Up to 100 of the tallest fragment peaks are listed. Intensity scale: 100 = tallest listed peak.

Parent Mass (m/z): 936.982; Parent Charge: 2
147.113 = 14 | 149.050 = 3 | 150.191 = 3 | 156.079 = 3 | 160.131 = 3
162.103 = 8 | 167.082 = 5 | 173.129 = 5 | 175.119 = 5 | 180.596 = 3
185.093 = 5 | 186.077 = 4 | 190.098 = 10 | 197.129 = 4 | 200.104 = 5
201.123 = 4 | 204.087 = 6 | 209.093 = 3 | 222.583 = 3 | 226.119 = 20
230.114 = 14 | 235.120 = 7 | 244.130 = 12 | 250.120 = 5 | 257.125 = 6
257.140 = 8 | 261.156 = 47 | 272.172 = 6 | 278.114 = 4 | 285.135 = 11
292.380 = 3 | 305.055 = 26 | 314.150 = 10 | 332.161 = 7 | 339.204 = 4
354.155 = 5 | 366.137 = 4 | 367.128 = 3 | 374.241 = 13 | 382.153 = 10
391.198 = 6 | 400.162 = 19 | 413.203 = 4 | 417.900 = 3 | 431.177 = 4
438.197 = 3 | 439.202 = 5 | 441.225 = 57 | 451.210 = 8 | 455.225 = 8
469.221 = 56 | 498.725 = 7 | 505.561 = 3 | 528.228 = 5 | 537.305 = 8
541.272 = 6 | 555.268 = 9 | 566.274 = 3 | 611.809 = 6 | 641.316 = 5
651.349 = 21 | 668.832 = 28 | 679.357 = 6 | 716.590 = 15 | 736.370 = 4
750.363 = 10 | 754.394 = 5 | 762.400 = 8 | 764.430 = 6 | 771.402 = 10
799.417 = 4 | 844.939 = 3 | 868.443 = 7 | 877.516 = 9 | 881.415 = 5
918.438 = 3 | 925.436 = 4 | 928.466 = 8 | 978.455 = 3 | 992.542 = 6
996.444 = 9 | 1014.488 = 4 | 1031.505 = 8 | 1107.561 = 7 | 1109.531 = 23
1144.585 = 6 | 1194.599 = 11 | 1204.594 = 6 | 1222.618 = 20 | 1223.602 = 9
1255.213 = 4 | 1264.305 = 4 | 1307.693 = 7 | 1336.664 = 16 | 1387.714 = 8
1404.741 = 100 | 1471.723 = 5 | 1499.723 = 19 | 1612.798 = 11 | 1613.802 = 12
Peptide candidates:
- PSFHPLSDDLINYINK: 99%
PTMs: none
Calculated monoisotopic mass: 1871.9418 Da
Matched intensity: 71%
Bond coverage: 14 of 15
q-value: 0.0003
Order not shown by the fragments: P1-S2
Peak labels:
147.113	y1
167.082	b2-H2O
173.129	LS-CO internal
185.093	b2
201.123	LS internal
235.120	HP internal
244.130	y2-NH3
250.120	NY-CO internal
257.140	FH-CO internal
261.156	y2
278.114	NY internal
285.135	FH internal
314.150	b3-H2O
332.161	b3
374.241	y3
391.198	INY internal
413.203	PLSD internal
431.177	LSDD internal
441.225	a4
451.210	b4-H2O
469.221	b4
498.725	b9 2+
528.228	PLSDD internal
537.305	y4
555.268	b10 2+
566.274	b5
611.809	b11 2+
641.316	PLSDDL internal
651.349	y5
668.832	b12 2+
679.357	b6
750.363	b13 2+
762.400	y13-H2O 2+
764.430	y6
771.402	y13 2+
844.939	y14 2+
877.516	y7
881.415	b8
928.466	precursor-NH3 2+
992.542	y8
996.444	b9
1107.561	y9
1109.531	b10
1194.599	y10
1204.594	b11-H2O
1222.618	b11
1307.693	y11
1336.664	b12
1387.714	y12-NH3
1404.741	y12
1471.723	a13
1499.723	b13
1612.798	b14
1613.802	b14 isotope

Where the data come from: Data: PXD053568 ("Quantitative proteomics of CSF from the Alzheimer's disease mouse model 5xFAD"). The sample derives from Mus musculus. Digestion: trypsin. MS instrument: Q Exactive HF | fragmentation: HCD.